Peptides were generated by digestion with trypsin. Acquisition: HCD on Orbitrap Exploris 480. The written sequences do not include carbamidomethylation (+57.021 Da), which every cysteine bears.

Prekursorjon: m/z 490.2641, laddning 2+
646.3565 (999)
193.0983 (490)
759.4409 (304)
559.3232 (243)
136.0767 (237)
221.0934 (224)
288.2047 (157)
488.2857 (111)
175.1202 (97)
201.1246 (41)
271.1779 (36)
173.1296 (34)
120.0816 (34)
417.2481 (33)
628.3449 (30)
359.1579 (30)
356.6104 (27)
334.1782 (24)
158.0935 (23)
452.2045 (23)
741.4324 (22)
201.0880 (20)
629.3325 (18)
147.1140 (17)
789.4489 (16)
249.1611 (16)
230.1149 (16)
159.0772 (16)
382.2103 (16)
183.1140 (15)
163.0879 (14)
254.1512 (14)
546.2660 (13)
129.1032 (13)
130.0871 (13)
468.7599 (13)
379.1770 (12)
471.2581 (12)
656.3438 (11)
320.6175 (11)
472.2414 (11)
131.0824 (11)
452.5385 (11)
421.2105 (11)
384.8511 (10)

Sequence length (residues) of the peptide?
It contains 9 residues.

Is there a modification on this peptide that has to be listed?
No modification to report.

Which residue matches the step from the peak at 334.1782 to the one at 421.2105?
The observed gap, 87.0323, agrees with the residue mass of serine (S), 87.0320.

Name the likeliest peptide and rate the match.
#1 GYISAAELR (99%)

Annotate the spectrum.
646.3565 y(6), 193.0983 a(2), 759.4409 y(7), 559.3232 y(5), 136.0767 Y immonium, 221.0934 b(2), 288.2047 y(2), 488.2857 y(4), 175.1202 y(1), 201.1246 internal IS, 271.1779 y(2)-NH3, 173.1296 internal IS-CO, 417.2481 y(3), 628.3449 y(6)-H2O, 359.1579 internal SAAE, 334.1782 b(3), 158.0935 y(1)-NH3, 741.4324 y(7)-H2O, 201.0880 internal AE, 629.3325 y(6)-NH3, 230.1149 internal SAA, 159.0772 internal SA, 183.1140 internal IS-H2O, 471.2581 y(4)-NH3, 131.0824 internal SA-CO, 421.2105 b(4)